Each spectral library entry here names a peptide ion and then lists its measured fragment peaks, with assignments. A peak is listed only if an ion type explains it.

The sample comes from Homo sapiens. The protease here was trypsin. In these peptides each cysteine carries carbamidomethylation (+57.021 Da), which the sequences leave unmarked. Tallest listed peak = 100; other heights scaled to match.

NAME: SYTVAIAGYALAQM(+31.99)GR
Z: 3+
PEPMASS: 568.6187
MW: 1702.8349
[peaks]
594.2635	100 y5
707.3486	58 y6
223.1069	52 a2
778.3863	42 y7
523.2255	38 y4
998.4667	23 y9
1069.5074	22 y10
157.1329	15 AI-CO internal
334.1379	13 b3-H2O
175.1184	12 y1
173.1280	11 TV-CO internal
201.1225	10 TV internal
395.1690	10 y3
251.1019	9 b2
185.1278	9 AI internal
506.1988	8 y4-NH3
232.1387	8 y2
745.3831	7 b8-H2O
617.3276	6 b6-H2O
504.2424	6 b5-H2O
908.4522	4 b9-H2O
272.1598	4 TVA internal
292.1268	3 AGY internal
352.1473	3 b3
158.0924	3 y1-NH3
433.2074	3 b4-H2O
363.1651	2 AGYA internal
979.4835	2 b10-H2O
235.1070	2 YA internal
Match confidence: 90%

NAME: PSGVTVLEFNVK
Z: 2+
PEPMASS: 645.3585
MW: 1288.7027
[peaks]
949.5417	100 y8
749.4263	67 y6
313.1889	64 a4
1192.6597	63 y11
1105.6304	62 y10
1289.7131	41 p
242.1143	39 b3
848.4915	31 y7
636.3436	29 y5
507.2963	28 y4
341.1833	28 b4
157.0985	27 a2
185.0938	25 b2
424.2236	20 b5-H2O
224.1041	19 b3-H2O
360.2278	15 y3
523.2906	14 b6-H2O
147.1137	12 y1
442.2279	9 b5
541.2985	9 b6
783.4255	6 b8
246.1834	6 y2
443.2500	5 TVLE internal
Match confidence: 99%

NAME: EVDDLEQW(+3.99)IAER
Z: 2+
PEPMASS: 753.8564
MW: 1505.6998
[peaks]
935.4551	100 y7
1278.5887	77 y10
806.4146	73 y6
201.1225	57 a2
375.1973	45 y3
175.1184	37 y1
678.3523	34 y5
441.1604	32 b4-H2O
1048.5320	28 y8
229.1176	18 b2
1163.5798	18 y9
211.1067	16 b2-H2O
488.2826	13 y4
661.3307	12 y5-NH3
243.1335	11 LE internal
304.1601	11 y2
326.1330	9 b3-H2O
918.4392	8 y7-NH3
917.4523	8 y7-H2O
231.0599	8 DD internal
1261.5811	7 y10-NH3
215.1385	5 LE-CO internal
159.0912	5 W immonium
473.1868	4 DDLE internal
554.2430	4 b5-H2O
1030.5312	4 y8-H2O
459.1677	4 b4
158.0919	4 y1-NH3
Match confidence: 90%